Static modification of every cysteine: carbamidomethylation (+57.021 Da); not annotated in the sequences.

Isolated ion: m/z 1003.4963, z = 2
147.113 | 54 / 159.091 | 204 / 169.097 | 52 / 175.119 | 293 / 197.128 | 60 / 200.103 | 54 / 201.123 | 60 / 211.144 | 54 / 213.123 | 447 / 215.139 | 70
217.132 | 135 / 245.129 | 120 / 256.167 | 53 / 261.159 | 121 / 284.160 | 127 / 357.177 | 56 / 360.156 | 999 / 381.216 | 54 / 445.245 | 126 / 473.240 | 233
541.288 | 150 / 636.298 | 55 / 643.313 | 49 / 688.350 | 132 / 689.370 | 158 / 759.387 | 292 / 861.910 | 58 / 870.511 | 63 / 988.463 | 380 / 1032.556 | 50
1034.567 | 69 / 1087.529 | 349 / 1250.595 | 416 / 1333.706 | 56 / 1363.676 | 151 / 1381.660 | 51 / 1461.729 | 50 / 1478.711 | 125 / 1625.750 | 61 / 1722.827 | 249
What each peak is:
175.119	y1 +R
541.288	y5
688.350	y6 +F
759.387	y7 +A
988.463	y9 +ND
1087.529	y10 +V
1250.595	y11 +Y
1363.676	y12 +L
1478.711	y13 +D
1625.750	y14 +F
1722.827	y15 +P
861.910	y15²⁺
213.123	b2 +[Formyl]-LA
284.160	b3 +A
381.216	b4 +P
643.313	b6 +FD
256.167	a3
169.097	internal AP
217.132	internal PF-CO
245.129	internal PF
360.156	internal PFD
473.240	internal PFDL
Best candidate: [Formyl]-LAAPFDLYVNDAFGTAHR
P(correct): 80%

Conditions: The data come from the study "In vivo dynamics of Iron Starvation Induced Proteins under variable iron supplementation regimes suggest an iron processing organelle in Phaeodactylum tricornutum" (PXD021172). Species: Phaeodactylum tricornutum. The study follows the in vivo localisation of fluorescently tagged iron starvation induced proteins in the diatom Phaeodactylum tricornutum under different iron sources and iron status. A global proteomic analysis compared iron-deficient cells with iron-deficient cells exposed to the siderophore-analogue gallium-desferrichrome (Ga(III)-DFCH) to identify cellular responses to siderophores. Recorded for this sample: material: cells. The proteins had been digested by trypsin. Instrument: Q Exactive Plus.